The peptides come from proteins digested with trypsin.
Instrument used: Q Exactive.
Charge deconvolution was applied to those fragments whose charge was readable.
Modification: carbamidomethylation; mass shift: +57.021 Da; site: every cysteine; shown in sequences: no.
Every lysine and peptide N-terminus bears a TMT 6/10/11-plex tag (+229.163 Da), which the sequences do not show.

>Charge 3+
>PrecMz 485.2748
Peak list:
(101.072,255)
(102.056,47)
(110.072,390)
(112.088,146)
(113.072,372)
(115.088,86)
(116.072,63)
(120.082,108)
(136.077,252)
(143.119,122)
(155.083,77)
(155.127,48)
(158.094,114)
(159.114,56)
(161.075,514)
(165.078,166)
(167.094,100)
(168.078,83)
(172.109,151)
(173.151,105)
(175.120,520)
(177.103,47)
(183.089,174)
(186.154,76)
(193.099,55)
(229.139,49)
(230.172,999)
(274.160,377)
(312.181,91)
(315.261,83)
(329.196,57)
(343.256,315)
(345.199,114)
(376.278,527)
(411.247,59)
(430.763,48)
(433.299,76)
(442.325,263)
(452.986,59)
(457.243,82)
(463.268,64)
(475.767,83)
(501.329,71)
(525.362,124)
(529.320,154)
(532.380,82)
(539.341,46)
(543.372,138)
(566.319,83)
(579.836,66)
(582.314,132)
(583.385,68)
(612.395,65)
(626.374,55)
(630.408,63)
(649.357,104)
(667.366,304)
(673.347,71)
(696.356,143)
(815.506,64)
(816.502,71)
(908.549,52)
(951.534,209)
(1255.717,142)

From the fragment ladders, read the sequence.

From precursor m/z 485.2748 and charge 3+, the neutral mass comes to 1452.803 Da.

Reading the y ions from the C-terminus, with water plus a proton (19.018) as the start:
y1 175.120: +156.102 = R
y2 312.181: +137.061 = H
y3 411.247: +99.066 = V
y5 582.314: +171.067 = maybe G + N; order not shown
y6 696.356: +114.042 = N
From the last y ion to the whole peptide (MH+): 757.45 = a gap (residues unknown)

b fragments, read from the N-terminus, starting with one proton (1.007):
b1 343.256: +342.249 = L/I with the terminal +229.16
b2 442.325: +99.069 = V
b3 543.372: +101.047 = T
b4 630.408: +87.036 = S

b 630.408 plus y 696.356 differs from the neutral mass plus two protons by 128.05 = Q

These singly charged ions give only part of the sequence: LVTSQN[171.067 Da]VHR. Read L as L or I.

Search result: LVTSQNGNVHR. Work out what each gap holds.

- GN: calculated 171.064, observed 171.067
Whole peptide: calculated 1452.800 Da, measured 1452.803.

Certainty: 0.99
Peak labels:
| m/z | ion |
|---|---|
| 230.172 | cleaved tag |
| 175.120 | y1 |
| 110.072 | imm(H) |
| 343.256 | b1 |
| 442.325 | b2 |
| 101.072 | imm(Q) |
| 112.088 | imm(R-NH3) |
| 696.356 | y6 |
| 543.372 | b3 |
| 582.314 | y5 |
| 525.362 | b3-H2O |
| 158.094 | y1-NH3 |
| 312.181 | y2 |
| 315.261 | a1 |
| 612.395 | b4-H2O |
| 630.408 | b4 |
| 411.247 | y3 |